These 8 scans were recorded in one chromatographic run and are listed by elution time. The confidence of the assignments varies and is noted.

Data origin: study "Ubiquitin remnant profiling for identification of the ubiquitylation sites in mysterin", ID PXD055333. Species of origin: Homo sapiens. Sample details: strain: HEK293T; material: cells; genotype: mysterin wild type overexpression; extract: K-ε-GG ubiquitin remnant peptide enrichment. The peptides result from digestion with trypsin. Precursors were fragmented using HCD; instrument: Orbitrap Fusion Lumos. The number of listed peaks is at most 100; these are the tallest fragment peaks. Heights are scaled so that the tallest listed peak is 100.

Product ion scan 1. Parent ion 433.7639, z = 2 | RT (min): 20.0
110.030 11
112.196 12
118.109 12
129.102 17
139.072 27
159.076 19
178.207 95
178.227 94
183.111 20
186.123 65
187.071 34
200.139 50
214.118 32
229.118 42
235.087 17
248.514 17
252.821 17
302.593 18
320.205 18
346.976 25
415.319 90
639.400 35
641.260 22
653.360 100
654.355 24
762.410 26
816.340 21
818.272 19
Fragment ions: no assignments
Putative peptide: unassigned
Observed mass: 865.513 Da

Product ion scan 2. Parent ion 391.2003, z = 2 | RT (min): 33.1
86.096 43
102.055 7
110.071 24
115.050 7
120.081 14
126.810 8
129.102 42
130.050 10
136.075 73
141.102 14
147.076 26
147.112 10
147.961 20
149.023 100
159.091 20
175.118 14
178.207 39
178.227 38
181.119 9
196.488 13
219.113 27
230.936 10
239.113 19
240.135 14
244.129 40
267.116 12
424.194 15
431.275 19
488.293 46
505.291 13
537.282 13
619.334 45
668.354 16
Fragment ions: no assignments
Putative peptide: no confident match
Observed mass: 780.386 Da

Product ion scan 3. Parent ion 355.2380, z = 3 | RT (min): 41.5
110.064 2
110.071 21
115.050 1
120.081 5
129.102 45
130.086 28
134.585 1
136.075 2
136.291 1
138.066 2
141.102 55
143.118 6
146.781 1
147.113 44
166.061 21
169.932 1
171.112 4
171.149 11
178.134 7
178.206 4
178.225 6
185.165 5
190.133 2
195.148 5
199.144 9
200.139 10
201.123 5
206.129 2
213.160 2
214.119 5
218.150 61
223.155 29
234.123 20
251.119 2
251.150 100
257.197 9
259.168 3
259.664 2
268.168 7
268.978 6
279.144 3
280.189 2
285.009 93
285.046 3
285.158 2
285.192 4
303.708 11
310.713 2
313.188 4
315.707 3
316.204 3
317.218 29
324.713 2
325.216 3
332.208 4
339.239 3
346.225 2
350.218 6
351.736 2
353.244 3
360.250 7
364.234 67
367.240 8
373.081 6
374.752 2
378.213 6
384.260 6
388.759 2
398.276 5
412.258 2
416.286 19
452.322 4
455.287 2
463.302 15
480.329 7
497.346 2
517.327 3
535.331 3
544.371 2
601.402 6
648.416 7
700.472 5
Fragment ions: no assignments
Putative peptide: none found
Observed mass: 1062.692 Da

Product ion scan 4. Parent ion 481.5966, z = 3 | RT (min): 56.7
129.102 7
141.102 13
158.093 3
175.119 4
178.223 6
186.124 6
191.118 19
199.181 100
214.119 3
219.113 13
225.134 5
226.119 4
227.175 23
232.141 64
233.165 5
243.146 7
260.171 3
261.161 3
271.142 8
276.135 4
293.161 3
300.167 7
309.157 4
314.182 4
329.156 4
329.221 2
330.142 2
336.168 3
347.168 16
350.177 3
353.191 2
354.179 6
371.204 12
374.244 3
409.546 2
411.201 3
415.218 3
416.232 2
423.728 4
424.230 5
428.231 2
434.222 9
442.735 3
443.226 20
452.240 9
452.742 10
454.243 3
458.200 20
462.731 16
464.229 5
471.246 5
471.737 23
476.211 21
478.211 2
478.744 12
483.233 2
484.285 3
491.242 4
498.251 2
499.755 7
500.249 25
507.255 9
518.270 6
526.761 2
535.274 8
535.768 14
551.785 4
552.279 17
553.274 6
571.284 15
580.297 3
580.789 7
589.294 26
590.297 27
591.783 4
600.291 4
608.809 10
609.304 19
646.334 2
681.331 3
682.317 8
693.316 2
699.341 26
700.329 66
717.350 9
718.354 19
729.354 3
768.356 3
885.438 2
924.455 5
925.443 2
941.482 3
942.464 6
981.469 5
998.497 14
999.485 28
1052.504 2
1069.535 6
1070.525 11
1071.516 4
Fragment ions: no assignments
Putative peptide: not identified
Observed mass: 1441.768 Da

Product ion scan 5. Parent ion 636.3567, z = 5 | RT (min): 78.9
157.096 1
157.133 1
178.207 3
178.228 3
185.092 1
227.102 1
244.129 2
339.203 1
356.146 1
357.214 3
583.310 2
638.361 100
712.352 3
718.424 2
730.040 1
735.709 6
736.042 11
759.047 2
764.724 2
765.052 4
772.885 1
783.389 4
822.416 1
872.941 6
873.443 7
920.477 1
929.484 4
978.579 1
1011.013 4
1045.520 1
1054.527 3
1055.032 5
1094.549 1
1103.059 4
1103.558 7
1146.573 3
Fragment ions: no assignments
Putative peptide: no reliable match
Observed mass: 3176.747 Da

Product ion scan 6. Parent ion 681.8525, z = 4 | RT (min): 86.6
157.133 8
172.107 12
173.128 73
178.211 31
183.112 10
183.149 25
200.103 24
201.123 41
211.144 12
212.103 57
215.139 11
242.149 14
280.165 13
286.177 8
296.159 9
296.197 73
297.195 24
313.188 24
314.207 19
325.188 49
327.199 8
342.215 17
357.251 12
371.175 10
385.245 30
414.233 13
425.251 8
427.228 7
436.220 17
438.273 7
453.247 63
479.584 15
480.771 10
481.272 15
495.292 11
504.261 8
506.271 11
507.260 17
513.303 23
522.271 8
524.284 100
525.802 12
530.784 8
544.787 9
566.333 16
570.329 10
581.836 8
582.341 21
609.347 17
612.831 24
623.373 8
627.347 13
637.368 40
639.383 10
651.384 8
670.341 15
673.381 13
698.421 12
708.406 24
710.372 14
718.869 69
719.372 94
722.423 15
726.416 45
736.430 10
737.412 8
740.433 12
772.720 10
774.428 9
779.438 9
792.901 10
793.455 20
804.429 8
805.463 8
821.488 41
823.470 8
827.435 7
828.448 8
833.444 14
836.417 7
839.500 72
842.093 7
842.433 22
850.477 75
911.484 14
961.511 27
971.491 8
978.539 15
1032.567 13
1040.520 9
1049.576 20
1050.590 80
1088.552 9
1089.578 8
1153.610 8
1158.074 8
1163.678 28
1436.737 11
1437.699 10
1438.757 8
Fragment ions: no assignments
Putative peptide: no reliable match
Observed mass: 2723.381 Da

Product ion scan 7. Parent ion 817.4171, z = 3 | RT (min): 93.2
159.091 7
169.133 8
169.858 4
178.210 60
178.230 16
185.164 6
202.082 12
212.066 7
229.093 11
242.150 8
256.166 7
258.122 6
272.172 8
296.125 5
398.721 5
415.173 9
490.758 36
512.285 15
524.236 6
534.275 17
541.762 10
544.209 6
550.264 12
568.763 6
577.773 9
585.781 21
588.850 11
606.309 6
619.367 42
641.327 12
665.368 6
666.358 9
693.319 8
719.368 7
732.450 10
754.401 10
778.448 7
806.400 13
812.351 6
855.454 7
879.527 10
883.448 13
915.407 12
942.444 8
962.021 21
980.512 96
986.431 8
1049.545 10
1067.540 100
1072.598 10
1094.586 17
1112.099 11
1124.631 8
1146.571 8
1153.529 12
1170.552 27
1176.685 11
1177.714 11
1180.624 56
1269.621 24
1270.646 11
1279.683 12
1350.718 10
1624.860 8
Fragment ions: no assignments
Putative peptide: no reliable match
Observed mass: 2449.229 Da

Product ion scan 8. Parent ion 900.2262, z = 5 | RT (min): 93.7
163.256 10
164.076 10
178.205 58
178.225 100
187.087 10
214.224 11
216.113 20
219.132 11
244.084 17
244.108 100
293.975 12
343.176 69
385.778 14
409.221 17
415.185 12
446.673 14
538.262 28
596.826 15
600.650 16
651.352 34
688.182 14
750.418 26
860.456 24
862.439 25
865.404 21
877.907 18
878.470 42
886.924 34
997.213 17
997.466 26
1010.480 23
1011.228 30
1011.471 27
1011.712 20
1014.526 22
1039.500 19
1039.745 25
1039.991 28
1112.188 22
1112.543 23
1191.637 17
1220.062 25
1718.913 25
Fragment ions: no assignments
Putative peptide: unassigned
Observed mass: 4496.095 Da